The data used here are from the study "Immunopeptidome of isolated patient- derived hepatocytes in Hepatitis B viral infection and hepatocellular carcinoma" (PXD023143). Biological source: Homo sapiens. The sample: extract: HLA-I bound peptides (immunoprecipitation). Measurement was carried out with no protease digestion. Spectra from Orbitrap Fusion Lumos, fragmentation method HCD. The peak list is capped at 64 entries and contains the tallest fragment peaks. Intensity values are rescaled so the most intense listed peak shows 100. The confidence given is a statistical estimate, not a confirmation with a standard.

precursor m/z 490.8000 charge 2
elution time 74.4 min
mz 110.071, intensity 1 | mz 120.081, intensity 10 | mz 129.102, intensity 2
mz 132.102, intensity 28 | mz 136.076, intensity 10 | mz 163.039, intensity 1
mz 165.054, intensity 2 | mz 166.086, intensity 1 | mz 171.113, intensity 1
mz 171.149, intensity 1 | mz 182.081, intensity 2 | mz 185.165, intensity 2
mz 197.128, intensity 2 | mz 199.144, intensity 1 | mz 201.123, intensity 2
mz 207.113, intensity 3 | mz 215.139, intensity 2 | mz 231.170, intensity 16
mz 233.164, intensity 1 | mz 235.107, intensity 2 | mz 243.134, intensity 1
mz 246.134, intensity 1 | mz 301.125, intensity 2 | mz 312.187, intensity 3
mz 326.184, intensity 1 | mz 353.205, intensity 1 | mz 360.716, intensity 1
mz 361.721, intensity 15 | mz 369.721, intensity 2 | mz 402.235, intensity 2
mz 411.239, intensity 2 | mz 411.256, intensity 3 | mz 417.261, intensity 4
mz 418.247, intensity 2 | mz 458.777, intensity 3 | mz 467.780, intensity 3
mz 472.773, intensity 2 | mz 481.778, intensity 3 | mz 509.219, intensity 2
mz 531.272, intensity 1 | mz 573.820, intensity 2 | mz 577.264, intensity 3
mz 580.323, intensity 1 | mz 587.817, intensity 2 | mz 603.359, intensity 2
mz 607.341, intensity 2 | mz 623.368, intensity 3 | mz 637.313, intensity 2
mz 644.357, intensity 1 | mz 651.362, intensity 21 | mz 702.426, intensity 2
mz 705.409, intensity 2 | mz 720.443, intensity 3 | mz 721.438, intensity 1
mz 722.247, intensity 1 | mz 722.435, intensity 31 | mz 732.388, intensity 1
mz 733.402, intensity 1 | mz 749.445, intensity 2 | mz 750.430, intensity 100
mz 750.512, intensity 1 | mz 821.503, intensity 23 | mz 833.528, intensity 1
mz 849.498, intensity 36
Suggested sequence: FLRYAVVL (0.99)
Mods: none | Formula: C49H77N11O10 | Mass error: -0.0 ppm | Share of listed intensity explained: 77% | Bond coverage: 7 of 7 | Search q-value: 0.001 | Taxon: Homo sapiens | Measured neutral mass: 979.585 Da
Annotation:
mz,ion
120.081,imm F
132.102,y1
136.076,imm Y
171.113,int. AV
171.149,int. VV-CO
199.144,int. VV
207.113,int. YA-CO
231.170,y2
233.164,a2
235.107,int. YA
326.184,b5^2+
417.261,b3
580.323,b4
623.368,a5
651.362,b5
720.443,y6
722.435,a6
733.402,b6-NH3
750.430,b6
821.503,a7
833.528,y7
849.498,b7